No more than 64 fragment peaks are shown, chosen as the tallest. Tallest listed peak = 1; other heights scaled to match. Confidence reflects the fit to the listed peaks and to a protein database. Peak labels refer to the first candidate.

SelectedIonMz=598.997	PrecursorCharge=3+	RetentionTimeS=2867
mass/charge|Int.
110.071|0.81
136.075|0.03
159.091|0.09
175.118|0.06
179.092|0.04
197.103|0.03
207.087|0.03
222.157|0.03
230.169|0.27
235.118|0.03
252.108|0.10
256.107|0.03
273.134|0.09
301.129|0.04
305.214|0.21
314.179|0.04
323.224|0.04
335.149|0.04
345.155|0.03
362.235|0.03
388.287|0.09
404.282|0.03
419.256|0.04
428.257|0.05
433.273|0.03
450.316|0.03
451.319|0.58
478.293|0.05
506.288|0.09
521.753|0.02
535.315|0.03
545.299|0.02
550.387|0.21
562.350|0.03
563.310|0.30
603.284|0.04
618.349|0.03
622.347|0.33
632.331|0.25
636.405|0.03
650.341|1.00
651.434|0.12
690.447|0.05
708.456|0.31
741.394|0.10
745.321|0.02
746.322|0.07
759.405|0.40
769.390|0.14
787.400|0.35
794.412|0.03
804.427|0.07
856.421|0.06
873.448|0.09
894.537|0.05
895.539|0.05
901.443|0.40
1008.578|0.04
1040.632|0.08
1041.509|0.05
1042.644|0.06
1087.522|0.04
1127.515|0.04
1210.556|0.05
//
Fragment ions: 110.071 = Imm-H, 159.091 = Imm-W, 252.108 = internal HN, 273.134 = internal NW-CO, 301.129 = internal NW, 305.214 = whole tag, 345.155 = internal WGT, 362.235 = b(1), 419.256 = b(2), 451.319 = y(1), 478.293 = a(3), 506.288 = b(3), 535.315 = a(4), 545.299 = b(4)-H2O, 550.387 = y(2), 563.310 = b(4), 622.347 = a(5), 632.331 = b(5)-H2O, 650.341 = b(5), 651.434 = y(3), 690.447 = y(4)-H2O, 708.456 = y(4), 759.405 = a(6), 769.390 = b(6)-H2O, 787.400 = b(6), 873.448 = a(7), 894.537 = y(5), 895.539 = y(5) M+1, 901.443 = b(7), 1008.578 = y(6), 1087.522 = b(8), 1127.515 = b(9)-NH3
Peptide matches:
1. (+304.21)-GGSGSHNWGTVK(+304.21) (confidence 99%)
Share of listed intensity explained: 80%; Organism: Mus musculus; Neutral mass: 1793.969 Da

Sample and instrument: The sample was obtained from Mus musculus. Recorded for this sample: material: chondrocytes; extract: total protein (unenriched); fraction: 10. The protease used was trypsin. The peptides were measured on Orbitrap Fusion Lumos.